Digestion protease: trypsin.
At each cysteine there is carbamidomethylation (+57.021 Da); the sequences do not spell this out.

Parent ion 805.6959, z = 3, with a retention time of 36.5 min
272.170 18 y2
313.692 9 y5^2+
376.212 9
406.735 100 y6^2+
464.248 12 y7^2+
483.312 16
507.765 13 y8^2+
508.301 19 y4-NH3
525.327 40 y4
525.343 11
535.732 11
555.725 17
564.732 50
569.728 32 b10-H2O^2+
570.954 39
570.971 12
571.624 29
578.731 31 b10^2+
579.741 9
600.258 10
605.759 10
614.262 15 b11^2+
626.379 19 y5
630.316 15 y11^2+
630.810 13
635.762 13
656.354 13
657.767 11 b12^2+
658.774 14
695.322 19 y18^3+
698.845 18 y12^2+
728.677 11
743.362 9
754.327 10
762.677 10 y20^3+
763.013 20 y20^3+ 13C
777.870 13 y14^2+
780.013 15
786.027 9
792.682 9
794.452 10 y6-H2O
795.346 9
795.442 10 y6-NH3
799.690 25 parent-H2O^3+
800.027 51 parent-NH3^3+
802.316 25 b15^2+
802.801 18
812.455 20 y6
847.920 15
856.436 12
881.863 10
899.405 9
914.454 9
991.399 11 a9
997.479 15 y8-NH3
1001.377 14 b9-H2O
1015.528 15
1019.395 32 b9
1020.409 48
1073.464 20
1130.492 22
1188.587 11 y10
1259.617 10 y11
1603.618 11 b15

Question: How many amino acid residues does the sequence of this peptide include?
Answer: Peptide length = 21 residues.

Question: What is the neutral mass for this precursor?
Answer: Computed: 2414.066 Da. Method: (m/z − 1.00728) × 3.

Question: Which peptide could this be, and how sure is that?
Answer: ESDEEDRASHASSSDWTPRPR (prob. 0.99)